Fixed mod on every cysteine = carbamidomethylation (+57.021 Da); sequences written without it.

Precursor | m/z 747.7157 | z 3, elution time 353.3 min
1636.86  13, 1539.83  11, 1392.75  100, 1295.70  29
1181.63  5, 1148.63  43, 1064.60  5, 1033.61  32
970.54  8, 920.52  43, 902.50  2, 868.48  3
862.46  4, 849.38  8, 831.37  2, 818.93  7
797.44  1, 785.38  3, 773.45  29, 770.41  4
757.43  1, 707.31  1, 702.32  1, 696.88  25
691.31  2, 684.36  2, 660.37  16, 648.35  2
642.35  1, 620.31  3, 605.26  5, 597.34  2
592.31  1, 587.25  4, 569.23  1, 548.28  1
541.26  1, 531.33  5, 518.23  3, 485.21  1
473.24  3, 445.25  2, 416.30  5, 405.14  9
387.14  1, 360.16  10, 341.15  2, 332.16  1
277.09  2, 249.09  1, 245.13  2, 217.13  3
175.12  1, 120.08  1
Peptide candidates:
1. M[Oxidation]EQLSPFPFDLFIEDLKR [firm]
Mods: oxidation on M1
Chemical formula: C104H157N23O30S
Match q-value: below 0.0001
Taxon: Toxoplasma gondii
Ions assigned: 1392.75: y11 | 920.52: y7 | 1148.63: y9 | 1033.61: y8 | 1295.70: y10 | 773.45: y6 | 696.88: y11^2+ | 660.37: y5 | 1636.86: y13 | 1539.83: y12 | 360.16: internal PFD | 405.14: b3 | 849.38: b7 | 818.93: y13^2+ | 605.26: b5 | 531.33: y4 | 416.30: y3 | 770.41: y12^2+ | 587.25: b5-H2O | 862.46: y14^2+ | 785.38: b7-CH4SO | 620.31: internal PFDLF | 217.13: internal PF-CO | 518.23: b4 | 473.24: internal PFDL | 831.37: b7-H2O | 277.09: b2 | 648.35: y10^2+ | 341.15: b3-CH4SO | 245.13: internal PF | 445.25: internal LSPF | 702.32: b6 | 175.12: y1 | 120.08: immonium F | 541.26: b5-CH4SO | 642.35: y5-H2O | 332.16: internal SPF | 249.09: a2 | 387.14: b3-H2O

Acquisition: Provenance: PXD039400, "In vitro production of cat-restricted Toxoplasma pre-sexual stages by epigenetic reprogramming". Organisms in this study: Homo sapiens and Toxoplasma gondii RH. Experimental condition: strain: RH AP2XII-1 mAID / AP2XI-2 mAID; material: infected human foreskin fibroblast cells; genotype: AP2XII-1 and AP2XI-2 conditional double knockdown (auxin-inducible degron); treatment: indole-3-acetic acid (AP2 depletion); time: 48 h; medium: DMEM with 10% fetal bovine serum. Cleaved with trypsin. Mass spectrometer: Q Exactive HF.